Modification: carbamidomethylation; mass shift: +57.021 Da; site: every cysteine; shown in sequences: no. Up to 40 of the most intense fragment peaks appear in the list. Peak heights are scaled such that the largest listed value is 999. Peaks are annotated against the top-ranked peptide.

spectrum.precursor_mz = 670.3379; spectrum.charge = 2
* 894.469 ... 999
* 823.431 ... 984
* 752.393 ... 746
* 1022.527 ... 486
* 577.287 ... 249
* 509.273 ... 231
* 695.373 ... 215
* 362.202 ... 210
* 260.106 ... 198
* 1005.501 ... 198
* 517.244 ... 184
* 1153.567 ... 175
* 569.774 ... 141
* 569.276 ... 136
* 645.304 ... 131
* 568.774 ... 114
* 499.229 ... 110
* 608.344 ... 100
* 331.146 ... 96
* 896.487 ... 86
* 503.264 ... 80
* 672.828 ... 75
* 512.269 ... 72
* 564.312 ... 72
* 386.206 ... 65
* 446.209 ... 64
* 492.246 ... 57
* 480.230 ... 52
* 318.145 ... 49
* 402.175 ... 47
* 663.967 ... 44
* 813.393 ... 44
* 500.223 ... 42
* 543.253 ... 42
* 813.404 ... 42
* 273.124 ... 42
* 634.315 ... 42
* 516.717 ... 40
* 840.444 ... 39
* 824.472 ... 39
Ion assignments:
mz,ion
362.202,y3 +TNK
509.273,y4 +F
608.344,y5 +V
695.373,y6 +S
752.393,y7 +G
823.431,y8 +A
894.469,y9 +A
1022.527,y10 +Q
1153.567,y11 +M
577.287,y11²⁺
318.145,b3 +SVM
446.209,b4 +Q
517.244,b5 +A
645.304,b7 +AG
492.246,y4-NH3
1005.501,y10-NH3
568.774,y11-NH3²⁺
499.229,b5-H2O
813.393,b9-H2O
260.106,int. MQ
331.146,int. MQA
569.276,y11-NH3²⁺ M+1
569.774,y11-NH3²⁺ M+2
Best hit: SVMQAAGSVFTNK
Posterior probability: 99%
Other contenders: none
Chemical formula: C57H94N16O19S; Calculated monoisotopic mass: 1338.6602 Da; Precursor error: +0.8 ppm; Cleavages seen: 9 of 12; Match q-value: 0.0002; Protein: Serine hydroxymethyltransferase (glyA, A0ABY6HW69); Protein's organism: Candidatus Lokiarchaeum; Neutral mass: 1338.661 Da

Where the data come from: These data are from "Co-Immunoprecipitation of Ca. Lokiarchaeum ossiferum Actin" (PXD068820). The sample was obtained from Candidatus Lokiarchaeum ossiferum. Sample conditions: material: formaldehyde-crosslinked cell lysate; treatment: IgG beads (control); extract: immunoprecipitation, on-bead digest. Digestion enzyme: trypsin. The data come from timsTOF HT.